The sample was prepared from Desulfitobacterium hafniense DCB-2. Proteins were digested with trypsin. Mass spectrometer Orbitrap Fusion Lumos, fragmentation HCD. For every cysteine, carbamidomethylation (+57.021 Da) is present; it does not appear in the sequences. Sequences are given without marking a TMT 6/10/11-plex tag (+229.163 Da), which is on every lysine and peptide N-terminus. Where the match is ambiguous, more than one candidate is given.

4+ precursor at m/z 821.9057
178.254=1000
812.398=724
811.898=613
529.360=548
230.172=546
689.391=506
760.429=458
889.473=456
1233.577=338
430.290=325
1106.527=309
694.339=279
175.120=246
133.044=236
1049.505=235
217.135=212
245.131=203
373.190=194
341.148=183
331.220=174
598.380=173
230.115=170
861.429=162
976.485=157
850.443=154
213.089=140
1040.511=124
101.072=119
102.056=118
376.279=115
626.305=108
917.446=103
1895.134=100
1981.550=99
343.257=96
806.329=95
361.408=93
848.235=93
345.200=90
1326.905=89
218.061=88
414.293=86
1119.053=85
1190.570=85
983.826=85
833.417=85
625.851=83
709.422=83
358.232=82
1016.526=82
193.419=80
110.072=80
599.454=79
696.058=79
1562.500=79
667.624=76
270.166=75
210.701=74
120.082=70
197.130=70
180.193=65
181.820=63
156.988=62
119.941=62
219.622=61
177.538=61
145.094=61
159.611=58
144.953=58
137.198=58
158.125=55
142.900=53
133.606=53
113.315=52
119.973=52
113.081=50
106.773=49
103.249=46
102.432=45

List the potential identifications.
TVVCAECGVETQVPFQPTSDRPVYCR
P(correct): 0.99
Runners-up: none

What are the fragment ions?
{"immonium Q": 101.072, "immonium E": 102.056, "immonium F": 120.082, "immonium C(cam)": 133.044, "y(1)+": 175.120, "cleaved tag": 230.172, "b(1)+": 331.220, "int(PFQ)": 373.190, "b(2)+": 430.290, "b(3)+": 529.360, "b(4)+": 689.391, "y(5)+": 694.339, "b(5)+": 760.429, "y(13)++": 811.898, "y(13)++ 13C": 812.398, "y(6)-NH3+": 833.417, "y(6)+": 850.443, "y(14)++": 861.429, "b(6)+": 889.473, "y(17)++": 1040.511, "b(7)+": 1049.505, "b(8)+": 1106.527, "y(10)-NH3+": 1233.577}

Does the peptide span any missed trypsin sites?
The peptide contains none.